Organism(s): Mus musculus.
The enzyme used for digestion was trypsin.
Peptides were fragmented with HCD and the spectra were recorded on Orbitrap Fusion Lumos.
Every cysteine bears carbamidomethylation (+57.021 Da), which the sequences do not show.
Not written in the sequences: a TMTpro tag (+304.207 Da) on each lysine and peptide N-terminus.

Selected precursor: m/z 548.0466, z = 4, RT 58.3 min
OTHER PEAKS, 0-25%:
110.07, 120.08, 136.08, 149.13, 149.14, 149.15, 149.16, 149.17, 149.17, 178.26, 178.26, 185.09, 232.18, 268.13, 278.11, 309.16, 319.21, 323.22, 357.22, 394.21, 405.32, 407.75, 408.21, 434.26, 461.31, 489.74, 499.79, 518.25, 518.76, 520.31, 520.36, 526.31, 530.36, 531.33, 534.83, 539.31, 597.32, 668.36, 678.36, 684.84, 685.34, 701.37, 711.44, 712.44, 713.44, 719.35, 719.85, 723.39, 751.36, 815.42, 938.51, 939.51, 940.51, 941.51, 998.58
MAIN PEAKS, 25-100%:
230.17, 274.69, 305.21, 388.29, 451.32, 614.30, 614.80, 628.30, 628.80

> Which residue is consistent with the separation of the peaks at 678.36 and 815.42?
Gap: 137.06 | Match: histidine (H) | Residue mass: 137.06

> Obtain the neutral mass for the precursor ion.
It comes to 2188.157 Da, via (m/z − 1.00728) × 4.

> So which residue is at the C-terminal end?
K = lysine.

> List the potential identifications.
CVNHYGGYLCLPK, probability 0.99

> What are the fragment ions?
451.32 is y1, 274.69 is y2 2+, 678.36 is b3, 815.42 is b4, 408.21 is b4 2+, 489.74 is b5 2+, 518.25 is b6 2+, 628.30 is b8 2+, 684.84 is b9 2+, 530.36 is y2-H2O, 278.11 is int YGG, 110.07 is imm(H), 136.08 is imm(Y), 305.21 is intact tag, 685.34 is b9 2+ iso1

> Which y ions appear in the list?
y1 and y2.

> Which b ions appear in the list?
b3, b4, b5, b6, b8 and b9.